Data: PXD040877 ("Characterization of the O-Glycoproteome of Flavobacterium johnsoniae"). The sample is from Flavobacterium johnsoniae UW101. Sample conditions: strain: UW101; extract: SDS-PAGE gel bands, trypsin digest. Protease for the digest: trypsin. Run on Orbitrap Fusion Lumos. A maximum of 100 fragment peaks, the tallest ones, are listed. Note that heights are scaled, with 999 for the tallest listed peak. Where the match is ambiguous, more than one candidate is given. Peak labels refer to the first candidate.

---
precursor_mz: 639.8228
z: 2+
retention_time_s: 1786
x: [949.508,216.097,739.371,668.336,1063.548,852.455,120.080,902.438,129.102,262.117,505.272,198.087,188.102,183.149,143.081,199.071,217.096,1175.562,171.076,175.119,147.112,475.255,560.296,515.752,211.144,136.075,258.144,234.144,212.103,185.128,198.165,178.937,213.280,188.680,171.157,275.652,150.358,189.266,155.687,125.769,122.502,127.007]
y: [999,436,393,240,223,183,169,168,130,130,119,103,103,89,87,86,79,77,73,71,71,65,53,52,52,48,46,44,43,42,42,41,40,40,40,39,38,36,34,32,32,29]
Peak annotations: y1 +R 175.119 | y4 +TQT 505.272 | y5 +Y 668.336 | y6 +A 739.371 | y7 +L 852.455 | y8 +P 949.508 | y8²⁺ 475.255 | y9 +N 1063.548 | b2 +NT 216.097 | b2-H2O 198.087 | b2-NH3 199.071 | a2 188.102 | PL-CO internal 183.149 | LA internal 185.128 | PL internal 211.144 | NP internal 212.103 | Y immonium 136.075
Proposed sequence: NTNPLAYTQTR
Probability: 99%
Theoretical neutral mass: 1277.6364 Da
Matched intensity: 67%
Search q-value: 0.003
Organism: Flavobacterium johnsoniae
Peptide ends: one end was not made by the enzyme
Order not fixed by the main ion series: N1-T2, T8-T10